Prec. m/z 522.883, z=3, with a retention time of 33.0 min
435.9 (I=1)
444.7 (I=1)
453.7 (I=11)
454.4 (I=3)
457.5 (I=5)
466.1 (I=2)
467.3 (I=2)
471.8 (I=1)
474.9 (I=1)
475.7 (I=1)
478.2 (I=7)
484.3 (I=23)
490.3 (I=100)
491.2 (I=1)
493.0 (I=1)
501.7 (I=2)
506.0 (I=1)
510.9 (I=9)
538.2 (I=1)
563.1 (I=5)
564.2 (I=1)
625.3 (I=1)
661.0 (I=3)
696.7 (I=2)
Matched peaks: y3 +YER = 467.3, y8(2+) = 453.7, b5 = 661.0, b5-98 = 563.1, b10-98(2+) = 501.7, precursor-98(3+) = 490.3, b5-98 M+1 = 564.2
Candidates:
  RGS(+79.97)LS(+79.97)PPSSAYER, very likely
Monoisotopic mass: 1565.6277 Da; Share of listed intensity explained: 67%; Backbone bonds with an ion: 2 of 12; Observed mass: 1565.627 Da

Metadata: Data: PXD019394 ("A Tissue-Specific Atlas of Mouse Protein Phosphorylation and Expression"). Organism(s): Mus musculus. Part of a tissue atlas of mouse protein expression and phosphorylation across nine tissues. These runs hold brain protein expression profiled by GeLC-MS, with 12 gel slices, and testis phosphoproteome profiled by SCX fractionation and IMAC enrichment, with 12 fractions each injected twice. Sample conditions: run type: fraction series; material: testis; extract: phosphopeptides, SCX-IMAC enrichment; fraction: 6. Enzyme: trypsin. MS/MS on LTQ Orbitrap, fragmentation by CID. MS2 resolution: low (0.5 m/z tolerance).